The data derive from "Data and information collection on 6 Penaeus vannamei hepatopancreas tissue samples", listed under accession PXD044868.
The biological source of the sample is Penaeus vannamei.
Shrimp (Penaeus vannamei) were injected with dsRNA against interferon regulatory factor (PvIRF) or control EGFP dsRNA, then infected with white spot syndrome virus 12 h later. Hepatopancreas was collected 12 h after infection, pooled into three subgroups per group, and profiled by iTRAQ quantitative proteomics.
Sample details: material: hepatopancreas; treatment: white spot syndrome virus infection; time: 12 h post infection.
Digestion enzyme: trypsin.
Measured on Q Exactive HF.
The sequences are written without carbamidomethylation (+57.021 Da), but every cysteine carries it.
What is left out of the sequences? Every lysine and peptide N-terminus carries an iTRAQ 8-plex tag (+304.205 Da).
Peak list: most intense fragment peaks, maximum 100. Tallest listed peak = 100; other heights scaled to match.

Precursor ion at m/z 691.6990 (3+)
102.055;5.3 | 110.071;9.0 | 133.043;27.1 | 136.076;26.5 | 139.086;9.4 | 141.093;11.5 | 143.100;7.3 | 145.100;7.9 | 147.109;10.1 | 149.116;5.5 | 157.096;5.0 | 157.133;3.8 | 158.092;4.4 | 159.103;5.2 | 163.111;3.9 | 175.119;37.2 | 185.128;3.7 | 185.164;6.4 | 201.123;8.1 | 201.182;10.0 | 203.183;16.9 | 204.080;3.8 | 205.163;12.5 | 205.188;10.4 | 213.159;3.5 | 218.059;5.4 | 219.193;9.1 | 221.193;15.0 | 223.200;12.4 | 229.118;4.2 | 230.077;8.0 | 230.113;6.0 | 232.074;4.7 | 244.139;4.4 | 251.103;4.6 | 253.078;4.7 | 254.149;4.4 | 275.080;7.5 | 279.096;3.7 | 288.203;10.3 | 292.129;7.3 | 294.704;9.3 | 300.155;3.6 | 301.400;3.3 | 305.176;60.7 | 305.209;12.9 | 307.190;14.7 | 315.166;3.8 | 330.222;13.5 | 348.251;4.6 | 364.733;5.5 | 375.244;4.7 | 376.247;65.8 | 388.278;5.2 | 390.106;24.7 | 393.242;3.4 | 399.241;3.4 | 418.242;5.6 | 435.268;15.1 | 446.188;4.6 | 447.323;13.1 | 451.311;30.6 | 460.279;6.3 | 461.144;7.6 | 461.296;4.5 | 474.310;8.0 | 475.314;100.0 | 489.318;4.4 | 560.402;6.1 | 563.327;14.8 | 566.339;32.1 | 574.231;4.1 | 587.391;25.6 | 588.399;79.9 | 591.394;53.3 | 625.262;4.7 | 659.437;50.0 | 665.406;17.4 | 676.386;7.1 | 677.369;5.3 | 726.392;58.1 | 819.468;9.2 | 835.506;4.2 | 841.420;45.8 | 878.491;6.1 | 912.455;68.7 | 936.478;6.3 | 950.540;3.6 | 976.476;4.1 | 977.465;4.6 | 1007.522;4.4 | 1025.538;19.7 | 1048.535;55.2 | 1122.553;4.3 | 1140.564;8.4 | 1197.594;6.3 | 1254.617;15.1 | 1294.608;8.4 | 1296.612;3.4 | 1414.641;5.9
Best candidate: AVLACGGDIADYQFIR 99%
Modified residues: only the fixed ones
Elemental formula: C85[13C]7H145N24[15N]O27S
Precursor error: +4.1 ppm
Explained intensity: 61%
Protein: Proteasome subunit beta (C7M84_015841, A0A423SPQ8)
Residues: 29-44
Protein's organism: Penaeus vannamei
Assigned peaks:
m/z 175.12: y1
m/z 288.20: y2
m/z 435.27: y3
m/z 563.33: y4
m/z 726.39: y5
m/z 841.42: y6
m/z 912.46: y7
m/z 1025.54: y8
m/z 1140.56: y9
m/z 1197.59: y10
m/z 1254.62: y11
m/z 1414.64: y12
m/z 376.25: b1
m/z 475.31: b2
m/z 588.40: b3
m/z 659.44: b4
m/z 819.47: b5
m/z 1048.54: b8
m/z 158.09: y1-NH3
m/z 418.24: y3-NH3
m/z 1007.52: y8-H2O
m/z 1122.55: y9-H2O
m/z 348.25: a1
m/z 447.32: a2
m/z 560.40: a3
m/z 157.13: int LA-CO
m/z 185.13: int LA
m/z 185.16: int VL-CO
m/z 201.12: int DI-CO
m/z 204.08: int AC-CO
m/z 213.16: int VL
m/z 218.06: int CG
m/z 229.12: int DI
m/z 230.08: int GGD
m/z 232.07: int AC
m/z 251.10: int DY-CO
m/z 275.08: int CGG
m/z 279.10: int DY
m/z 292.13: int YQ
m/z 300.16: int DIA
m/z 390.11: int CGGD
m/z 133.04: immonium C(cam)
m/z 136.08: immonium Y
m/z 305.21: intact tag